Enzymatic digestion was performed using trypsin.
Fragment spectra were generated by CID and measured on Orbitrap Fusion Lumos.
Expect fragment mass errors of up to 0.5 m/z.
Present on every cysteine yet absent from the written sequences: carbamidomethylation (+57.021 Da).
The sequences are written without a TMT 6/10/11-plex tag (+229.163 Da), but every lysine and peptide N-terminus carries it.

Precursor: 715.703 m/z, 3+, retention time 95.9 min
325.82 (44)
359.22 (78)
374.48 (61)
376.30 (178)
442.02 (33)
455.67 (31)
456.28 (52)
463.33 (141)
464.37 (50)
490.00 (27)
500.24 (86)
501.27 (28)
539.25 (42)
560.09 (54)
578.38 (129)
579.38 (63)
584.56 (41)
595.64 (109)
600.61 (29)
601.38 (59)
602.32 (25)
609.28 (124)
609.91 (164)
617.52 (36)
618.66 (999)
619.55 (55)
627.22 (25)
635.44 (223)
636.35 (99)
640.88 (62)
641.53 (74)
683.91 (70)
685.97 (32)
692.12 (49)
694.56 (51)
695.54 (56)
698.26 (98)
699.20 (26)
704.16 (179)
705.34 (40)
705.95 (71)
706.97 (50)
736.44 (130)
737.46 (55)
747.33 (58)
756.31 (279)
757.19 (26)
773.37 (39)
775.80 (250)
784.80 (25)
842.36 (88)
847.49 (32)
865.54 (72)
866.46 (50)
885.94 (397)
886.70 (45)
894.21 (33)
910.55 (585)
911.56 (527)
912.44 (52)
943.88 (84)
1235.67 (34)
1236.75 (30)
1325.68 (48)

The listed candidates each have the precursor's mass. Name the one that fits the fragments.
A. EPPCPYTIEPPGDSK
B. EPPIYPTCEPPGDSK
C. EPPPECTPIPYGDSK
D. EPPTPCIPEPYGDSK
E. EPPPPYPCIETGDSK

EPPPPYPCIETGDSK, choice E.

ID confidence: firm, 99%
Interpreted peaks:
m/z 359.22: b1
m/z 376.30: y1
m/z 456.28: b2
m/z 463.33: y2
m/z 464.37: y2 M+1
m/z 490.00: y7²⁺
m/z 578.38: y3
m/z 579.38: y3 M+1
m/z 609.28: y9-H2O²⁺
m/z 618.66: y9²⁺
m/z 635.44: y4
m/z 636.35: y4 M+1
m/z 640.88: b9²⁺
m/z 736.44: y5
m/z 737.46: y5 M+1
m/z 756.31: b11²⁺
m/z 842.36: b13²⁺
m/z 847.49: y6-H2O
m/z 865.54: y6
m/z 866.46: y6 M+1
m/z 894.21: y14²⁺
m/z 910.55: b6
m/z 1235.67: y9
m/z 1236.75: y9 M+1